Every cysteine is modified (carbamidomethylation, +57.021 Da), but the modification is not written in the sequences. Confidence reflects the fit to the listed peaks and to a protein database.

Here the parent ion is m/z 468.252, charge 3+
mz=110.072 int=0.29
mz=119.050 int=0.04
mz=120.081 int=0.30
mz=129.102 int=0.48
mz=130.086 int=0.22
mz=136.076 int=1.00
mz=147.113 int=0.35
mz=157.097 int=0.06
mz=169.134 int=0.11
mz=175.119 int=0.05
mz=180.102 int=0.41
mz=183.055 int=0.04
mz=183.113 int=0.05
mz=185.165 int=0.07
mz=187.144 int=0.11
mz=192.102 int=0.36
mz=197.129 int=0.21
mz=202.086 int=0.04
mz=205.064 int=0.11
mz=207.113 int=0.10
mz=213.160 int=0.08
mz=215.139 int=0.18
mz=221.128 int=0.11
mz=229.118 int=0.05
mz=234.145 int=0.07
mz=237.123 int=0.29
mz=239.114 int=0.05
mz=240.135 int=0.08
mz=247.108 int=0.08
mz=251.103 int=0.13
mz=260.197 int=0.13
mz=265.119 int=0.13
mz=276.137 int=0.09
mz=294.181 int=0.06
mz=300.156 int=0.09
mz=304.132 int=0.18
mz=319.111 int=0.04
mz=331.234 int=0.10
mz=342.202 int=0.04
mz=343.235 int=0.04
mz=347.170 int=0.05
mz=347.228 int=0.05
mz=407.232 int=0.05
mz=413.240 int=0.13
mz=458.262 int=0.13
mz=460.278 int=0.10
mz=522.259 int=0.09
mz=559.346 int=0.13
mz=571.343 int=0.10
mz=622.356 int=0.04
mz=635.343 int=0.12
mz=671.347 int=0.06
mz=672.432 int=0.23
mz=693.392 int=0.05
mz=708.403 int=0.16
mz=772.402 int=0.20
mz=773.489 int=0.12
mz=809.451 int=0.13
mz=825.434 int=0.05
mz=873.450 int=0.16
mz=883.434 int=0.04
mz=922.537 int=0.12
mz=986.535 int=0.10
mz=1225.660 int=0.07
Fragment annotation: 147.113 [y1+], 260.197 [y2+], 407.232 [y3+], 522.259 [y4+], 635.343 [y5+], 772.402 [y6+], 873.450 [y7+], 986.535 [y8+], 129.102 [y1-H2O+], 130.086 [y1-NH3+], 343.235 [y3-CH4SO+], 458.262 [y4-CH4SO+], 571.343 [y5-CH4SO+], 708.403 [y6-CH4SO+], 809.451 [y7-CH4SO+], 922.537 [y8-CH4SO+], 1225.660 [y11-CH4SO+], 197.129 [b2-CH4SO+], 110.072 [imm. H]
Best hit: IM[Oxidation]GVLTHLDM[Oxidation]IK, 0.99
Molecular formula: C61H107N15O18S2 | Bonds covered: 8 of 11 | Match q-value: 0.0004

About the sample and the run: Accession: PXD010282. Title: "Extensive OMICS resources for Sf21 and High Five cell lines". Species in the dataset: Spodoptera frugiperda and Trichoplusia ni. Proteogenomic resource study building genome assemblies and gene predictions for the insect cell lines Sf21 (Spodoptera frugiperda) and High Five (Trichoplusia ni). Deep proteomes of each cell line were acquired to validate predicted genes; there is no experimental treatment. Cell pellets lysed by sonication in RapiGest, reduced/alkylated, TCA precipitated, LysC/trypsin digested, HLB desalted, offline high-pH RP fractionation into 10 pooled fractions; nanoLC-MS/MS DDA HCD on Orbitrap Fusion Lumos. Sample details: strain: Sf21; material: cells; extract: tryptic peptides, high pH reversed-phase prefractionated; method: MaxQuant Andromeda peak list, HCD FTMS. Proteins were subjected to digestion with trypsin. Fragments with a clear isotope pattern were recalculated as singly charged ions.